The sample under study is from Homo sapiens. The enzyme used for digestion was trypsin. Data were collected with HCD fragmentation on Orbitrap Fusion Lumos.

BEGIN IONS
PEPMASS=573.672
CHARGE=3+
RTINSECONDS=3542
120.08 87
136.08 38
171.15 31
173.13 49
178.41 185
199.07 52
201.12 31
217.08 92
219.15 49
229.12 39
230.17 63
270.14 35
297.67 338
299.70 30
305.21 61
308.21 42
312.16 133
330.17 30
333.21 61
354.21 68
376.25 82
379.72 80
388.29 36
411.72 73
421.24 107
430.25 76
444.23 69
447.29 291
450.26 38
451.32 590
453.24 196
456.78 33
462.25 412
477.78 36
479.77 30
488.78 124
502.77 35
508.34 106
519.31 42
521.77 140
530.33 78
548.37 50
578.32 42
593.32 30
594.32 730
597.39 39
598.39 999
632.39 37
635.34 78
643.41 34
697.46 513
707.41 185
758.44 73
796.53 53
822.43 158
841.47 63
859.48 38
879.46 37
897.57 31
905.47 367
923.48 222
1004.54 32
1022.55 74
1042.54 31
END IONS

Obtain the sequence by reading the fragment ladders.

Since the precursor at m/z 573.672 has charge 3+, its neutral mass is 1717.994 Da.

y ions read from the C-terminal end; the starting point is water plus a proton (19.018):
y1 451.32: +432.30 = K(+304.21)
y2 598.39: +147.07 = F
y3 697.46: +99.07 = V
y4 796.53: +99.07 = V
y5 897.57: +101.04 = T
Final y -> MH+: 821.43 = a gap, not read here

b ladder, read from the N-terminal end, beginning with a proton (1.007):
b1 376.25: +375.24 = A with the terminal +304.21
b2 447.29: +71.04 = A
b3 594.32: +147.03 = M(+15.99)
b4 707.41: +113.09 = L/I
b5 822.43: +115.02 = D
b6 923.48: +101.05 = T
b7 1022.55: +99.07 = V
From the final b ion to the full peptide (MH+, water subtracted): 678.44 = a gap, not read here

Matched peptide: (tmtpro)-AAM(ox)LDTVVFK(tmtpro). Calculated mass: 1717.993 Da. Caveat: nothing in these steps tells L from I.

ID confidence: very strong, 99%
Assignments:
120.08  imm F
173.13  TV-CO internal
199.07  DT-H2O internal
201.12  TV internal
217.08  DT internal
229.12  LD internal
299.70  y(2)++
305.21  tag ion
312.16  LDT-H2O internal
330.17  LDT internal
376.25  b(1)+
447.29  b(2)+
451.32  y(1)+
530.33  b(3)-CH4SO+
594.32  b(3)+
598.39  y(2)+
643.41  b(4)-CH4SO+
697.46  y(3)+
707.41  b(4)+
758.44  b(5)-CH4SO+
796.53  y(4)+
822.43  b(5)+
859.48  b(6)-CH4SO+
897.57  y(5)+
905.47  b(6)-H2O+
923.48  b(6)+
1004.54  b(7)-H2O+
1022.55  b(7)+